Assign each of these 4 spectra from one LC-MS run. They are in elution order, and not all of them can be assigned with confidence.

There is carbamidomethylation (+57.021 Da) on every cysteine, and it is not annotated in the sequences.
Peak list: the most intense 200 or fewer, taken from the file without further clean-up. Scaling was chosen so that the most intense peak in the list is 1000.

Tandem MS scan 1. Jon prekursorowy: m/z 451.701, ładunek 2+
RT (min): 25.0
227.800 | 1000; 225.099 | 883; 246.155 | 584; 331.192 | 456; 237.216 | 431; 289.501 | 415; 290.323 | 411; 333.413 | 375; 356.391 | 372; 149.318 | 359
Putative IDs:
1) SHTSEDAR (90%)
Species: Mus musculus; Stretches of unproven order: S1-H2, T3-D6, A7-R8
What each peak is: 225.099 [b(2)]; 246.155 [y(2)]

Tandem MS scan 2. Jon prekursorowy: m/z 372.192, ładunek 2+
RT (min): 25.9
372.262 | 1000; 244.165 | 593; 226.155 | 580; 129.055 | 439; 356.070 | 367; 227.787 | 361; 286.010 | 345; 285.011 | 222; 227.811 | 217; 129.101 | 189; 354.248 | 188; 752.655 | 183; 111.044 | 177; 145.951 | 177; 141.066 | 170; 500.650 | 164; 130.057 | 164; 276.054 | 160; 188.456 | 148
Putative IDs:
1) SMSPPPK (60%)
What each peak is: 129.101 [y(1)-H2O]; 226.155 [y(2)-H2O]; 244.165 [y(2)]

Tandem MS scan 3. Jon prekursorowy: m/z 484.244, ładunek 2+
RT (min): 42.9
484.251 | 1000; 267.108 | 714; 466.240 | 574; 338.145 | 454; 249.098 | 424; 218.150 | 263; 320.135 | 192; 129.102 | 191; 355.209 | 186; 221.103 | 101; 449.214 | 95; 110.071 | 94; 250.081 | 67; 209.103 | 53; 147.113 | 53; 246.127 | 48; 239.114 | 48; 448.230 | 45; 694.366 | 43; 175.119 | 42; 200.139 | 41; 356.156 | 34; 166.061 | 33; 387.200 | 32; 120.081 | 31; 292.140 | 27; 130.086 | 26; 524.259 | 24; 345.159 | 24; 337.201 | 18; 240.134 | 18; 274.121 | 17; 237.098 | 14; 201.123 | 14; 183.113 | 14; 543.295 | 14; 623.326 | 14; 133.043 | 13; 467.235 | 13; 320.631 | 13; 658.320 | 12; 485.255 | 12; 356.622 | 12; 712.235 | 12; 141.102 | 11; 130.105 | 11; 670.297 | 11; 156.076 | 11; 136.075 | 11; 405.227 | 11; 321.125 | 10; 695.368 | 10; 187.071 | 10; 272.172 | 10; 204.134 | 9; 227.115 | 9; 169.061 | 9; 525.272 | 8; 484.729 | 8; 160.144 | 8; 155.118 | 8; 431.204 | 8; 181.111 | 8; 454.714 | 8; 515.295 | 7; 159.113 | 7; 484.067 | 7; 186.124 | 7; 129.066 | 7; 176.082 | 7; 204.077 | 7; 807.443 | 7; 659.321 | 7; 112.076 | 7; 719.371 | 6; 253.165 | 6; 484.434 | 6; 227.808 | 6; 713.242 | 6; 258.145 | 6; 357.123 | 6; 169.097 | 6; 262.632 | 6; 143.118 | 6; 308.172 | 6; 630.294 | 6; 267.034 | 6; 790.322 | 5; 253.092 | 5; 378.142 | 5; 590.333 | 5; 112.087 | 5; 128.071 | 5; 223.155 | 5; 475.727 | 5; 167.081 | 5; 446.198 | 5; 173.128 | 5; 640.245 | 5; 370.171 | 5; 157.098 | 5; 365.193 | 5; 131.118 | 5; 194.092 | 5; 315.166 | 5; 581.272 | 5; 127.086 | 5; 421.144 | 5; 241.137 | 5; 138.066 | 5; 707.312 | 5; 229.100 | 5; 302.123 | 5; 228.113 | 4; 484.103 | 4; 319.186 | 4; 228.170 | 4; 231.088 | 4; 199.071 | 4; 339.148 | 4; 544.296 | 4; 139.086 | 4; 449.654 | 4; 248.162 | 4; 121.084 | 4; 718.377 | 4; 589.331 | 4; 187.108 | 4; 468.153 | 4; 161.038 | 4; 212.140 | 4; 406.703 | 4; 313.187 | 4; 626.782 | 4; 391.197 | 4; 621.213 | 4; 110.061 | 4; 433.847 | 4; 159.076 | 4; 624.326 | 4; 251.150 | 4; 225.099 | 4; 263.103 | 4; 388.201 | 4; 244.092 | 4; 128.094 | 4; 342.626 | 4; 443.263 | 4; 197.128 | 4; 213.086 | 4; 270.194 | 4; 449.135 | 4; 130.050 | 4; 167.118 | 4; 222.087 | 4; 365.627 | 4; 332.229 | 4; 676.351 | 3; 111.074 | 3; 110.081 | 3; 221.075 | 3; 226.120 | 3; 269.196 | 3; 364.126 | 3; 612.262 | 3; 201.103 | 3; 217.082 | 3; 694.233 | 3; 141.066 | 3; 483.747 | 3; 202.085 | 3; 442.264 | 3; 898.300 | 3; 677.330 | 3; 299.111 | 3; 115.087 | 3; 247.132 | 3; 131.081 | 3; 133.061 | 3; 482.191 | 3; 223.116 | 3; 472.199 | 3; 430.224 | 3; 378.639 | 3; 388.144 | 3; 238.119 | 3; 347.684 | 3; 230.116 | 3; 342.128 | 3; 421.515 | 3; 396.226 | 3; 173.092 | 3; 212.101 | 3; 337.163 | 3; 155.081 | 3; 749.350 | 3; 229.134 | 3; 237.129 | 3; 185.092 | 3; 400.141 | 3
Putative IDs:
1) CLAVHPDR (90%)
Species: Mus musculus; Stretches of unproven order: P6-D7
What each peak is: 110.071 [imm. H]; 111.074 [imm. H 13C]; 112.087 [imm. R-NH3]; 133.043 [a(1)]; 175.119 [y(1)]; 246.127 [a(2)]; 247.132 [a(2) 13C]; 262.632 [y(4)++]; 274.121 [b(2)]; 345.159 [b(3)]; 347.684 [y(6)++]; 370.171 [y(3)-NH3]; 387.200 [y(3)]; 388.201 [y(3) 13C]; 475.727 [precursor-NH3++]; 524.259 [y(4)]; 623.326 [y(5)]; 624.326 [y(5) 13C]; 676.351 [y(6)-H2O]; 677.330 [y(6)-NH3]; 694.366 [y(6)]; 695.368 [y(6) 13C]; 807.443 [y(7)]

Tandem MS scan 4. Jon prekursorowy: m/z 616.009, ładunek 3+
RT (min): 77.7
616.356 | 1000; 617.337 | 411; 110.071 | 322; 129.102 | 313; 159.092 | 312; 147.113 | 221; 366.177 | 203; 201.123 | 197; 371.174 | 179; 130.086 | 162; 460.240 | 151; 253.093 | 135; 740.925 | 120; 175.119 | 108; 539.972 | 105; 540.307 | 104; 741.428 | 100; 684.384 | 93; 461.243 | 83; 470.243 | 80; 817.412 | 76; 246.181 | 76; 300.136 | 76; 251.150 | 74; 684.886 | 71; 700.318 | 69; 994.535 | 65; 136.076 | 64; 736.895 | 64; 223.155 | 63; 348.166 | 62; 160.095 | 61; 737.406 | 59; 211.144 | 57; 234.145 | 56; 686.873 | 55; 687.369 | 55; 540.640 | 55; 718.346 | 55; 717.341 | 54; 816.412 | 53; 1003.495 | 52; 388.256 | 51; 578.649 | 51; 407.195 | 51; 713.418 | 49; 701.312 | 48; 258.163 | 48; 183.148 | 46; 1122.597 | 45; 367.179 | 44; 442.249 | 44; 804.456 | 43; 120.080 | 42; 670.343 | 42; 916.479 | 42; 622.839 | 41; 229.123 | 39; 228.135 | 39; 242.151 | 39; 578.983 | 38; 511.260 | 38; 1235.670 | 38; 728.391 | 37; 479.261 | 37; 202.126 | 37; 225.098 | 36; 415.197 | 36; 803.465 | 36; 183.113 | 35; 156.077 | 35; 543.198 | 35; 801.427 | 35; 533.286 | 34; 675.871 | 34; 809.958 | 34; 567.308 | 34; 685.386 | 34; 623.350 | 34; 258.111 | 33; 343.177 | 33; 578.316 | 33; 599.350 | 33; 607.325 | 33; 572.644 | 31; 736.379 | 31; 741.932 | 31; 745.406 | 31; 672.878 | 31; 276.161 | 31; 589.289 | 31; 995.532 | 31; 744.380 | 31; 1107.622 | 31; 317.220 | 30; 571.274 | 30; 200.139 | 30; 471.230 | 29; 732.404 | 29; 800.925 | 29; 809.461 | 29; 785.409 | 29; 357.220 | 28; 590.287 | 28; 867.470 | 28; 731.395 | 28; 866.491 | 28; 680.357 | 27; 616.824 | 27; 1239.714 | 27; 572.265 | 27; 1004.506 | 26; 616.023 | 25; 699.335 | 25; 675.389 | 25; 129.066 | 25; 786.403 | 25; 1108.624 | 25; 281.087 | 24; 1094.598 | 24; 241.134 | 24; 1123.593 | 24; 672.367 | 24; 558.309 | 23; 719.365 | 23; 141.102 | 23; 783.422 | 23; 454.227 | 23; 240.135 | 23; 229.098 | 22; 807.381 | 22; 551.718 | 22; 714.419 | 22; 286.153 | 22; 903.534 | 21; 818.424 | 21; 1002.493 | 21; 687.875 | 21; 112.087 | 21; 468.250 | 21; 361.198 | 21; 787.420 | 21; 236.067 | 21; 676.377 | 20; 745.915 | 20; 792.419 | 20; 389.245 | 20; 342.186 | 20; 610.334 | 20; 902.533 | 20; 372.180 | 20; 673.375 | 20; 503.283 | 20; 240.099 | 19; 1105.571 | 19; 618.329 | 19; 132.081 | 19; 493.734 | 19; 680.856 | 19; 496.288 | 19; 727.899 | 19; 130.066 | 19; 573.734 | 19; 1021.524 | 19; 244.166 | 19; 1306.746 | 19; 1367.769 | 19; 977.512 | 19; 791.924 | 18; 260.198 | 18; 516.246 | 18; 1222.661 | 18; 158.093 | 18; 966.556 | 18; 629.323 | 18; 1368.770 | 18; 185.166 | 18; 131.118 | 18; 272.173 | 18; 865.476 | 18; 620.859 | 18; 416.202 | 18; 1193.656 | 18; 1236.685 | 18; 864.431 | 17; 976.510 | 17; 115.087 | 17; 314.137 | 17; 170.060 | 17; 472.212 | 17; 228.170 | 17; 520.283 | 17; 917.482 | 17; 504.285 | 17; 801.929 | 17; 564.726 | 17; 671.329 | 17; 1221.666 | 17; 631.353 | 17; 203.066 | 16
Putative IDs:
1) IDHLQEQLRPLEQVK (99%)
Species: Mus musculus; Stretches of unproven order: E6-Q7, P10-L11
What each peak is: 110.071 [imm. H]; 112.087 [imm. R-NH3]; 129.102 [y(1)-H2O]; 130.086 [y(1)-NH3]; 147.113 [y(1)]; 201.123 [a(2)]; 202.126 [a(2) 13C]; 228.170 [y(2)-H2O]; 240.135 [b(4)++]; 246.181 [y(2)]; 348.166 [b(3)-H2O]; 366.177 [b(3)]; 367.179 [b(3) 13C]; 479.261 [b(4)]; 496.288 [RPLE internal]; 503.283 [y(4)]; 539.972 [y(13)+++]; 540.307 [y(13)+++ 13C]; 540.640 [y(13)+++ 13C2]; 567.308 [b(9)++]; 578.316 [y(14)+++]; 578.649 [y(14)+++ 13C]; 578.983 [y(14)+++ 13C2]; 607.325 [b(5)]; 610.334 [precursor-NH3+++]; 672.367 [b(11)++]; 675.389 [y(11)-H2O++]; 675.871 [y(11)-NH3++]; 676.377 [y(11)-NH3++ 13C]; 684.384 [y(11)++]; 684.886 [y(11)++ 13C]; 685.386 [y(11)++ 13C2]; 713.418 [y(6)]; 714.419 [y(6) 13C]; 718.346 [b(6)-H2O]; 727.899 [b(12)-H2O++]; 728.391 [b(12)-NH3++]; 736.895 [b(12)++]; 740.925 [y(12)++]; 741.428 [y(12)++ 13C]; 741.932 [y(12)++ 13C2]; 791.924 [b(13)-H2O++]; 792.419 [b(13)-NH3++]; 800.925 [b(13)++]; 801.427 [b(13)++ 13C]; 801.929 [b(13)++ 13C2]; 809.461 [y(13)++]; 809.958 [y(13)++ 13C]; 864.431 [b(7)]; 977.512 [b(8)]; 1239.714 [y(10)]; 1367.769 [y(11)]; 1368.770 [y(11) 13C]
Likely also present: DIWVQEPESK [z=2] - 234.145 [y(2)]; 415.197 [b(3)]; 460.240 [y(4)]; 717.341 [y(6)]; 816.412 [y(7)]; 1002.493 [y(8)]

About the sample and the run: Sampled organism(s): Mus musculus. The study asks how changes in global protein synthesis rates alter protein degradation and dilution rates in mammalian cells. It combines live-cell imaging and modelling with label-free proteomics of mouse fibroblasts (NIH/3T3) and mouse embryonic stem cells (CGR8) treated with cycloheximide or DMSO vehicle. Proteins were digested with trypsin. Fragmentation by HCD; spectra measured on Orbitrap Exploris 480.